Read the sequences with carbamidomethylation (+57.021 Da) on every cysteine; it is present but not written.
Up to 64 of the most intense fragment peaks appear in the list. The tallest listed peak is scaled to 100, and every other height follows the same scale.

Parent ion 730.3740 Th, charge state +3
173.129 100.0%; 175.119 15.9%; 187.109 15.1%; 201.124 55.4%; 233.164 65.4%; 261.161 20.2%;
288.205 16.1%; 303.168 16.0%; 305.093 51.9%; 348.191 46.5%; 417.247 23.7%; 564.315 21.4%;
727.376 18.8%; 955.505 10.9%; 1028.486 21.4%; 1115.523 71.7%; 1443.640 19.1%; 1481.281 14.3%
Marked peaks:
| m/z | ion |
|---|---|
| 173.129 | a2 |
| 1115.523 | y9 |
| 233.164 | int IF-CO |
| 201.124 | b2 |
| 348.191 | b3 |
| 417.247 | y3 |
| 1028.486 | y8 |
| 261.161 | int IF |
| 1443.640 | y12 |
| 288.205 | y2 |
| 175.119 | y1 |
| 187.109 | int VS |
Peptide call: SIFIVSVDNVSSQQMHEIR
Confidence in the match: highly likely, 90%
Mods: none
Precursor error: +2.5 ppm
Bonds covered: 8 of 18
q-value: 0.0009
Protein match: 60S acidic ribosomal protein P0 (SMACR_00356, A0A8S8ZQ76)
Protein positions: 24-42
Protein's organism: Sordaria macrospora
Residues whose order the peaks leave open: S1-I2, I4-V7, D8-V10, S12-H16

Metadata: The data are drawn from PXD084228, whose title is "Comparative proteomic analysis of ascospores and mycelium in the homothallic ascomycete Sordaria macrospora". This sample is of Sordaria macrospora origin. Sample conditions: genotype: wild type; medium: SWG medium. Proteolytic enzyme: trypsin. Acquisition: HCD on Q Exactive HF.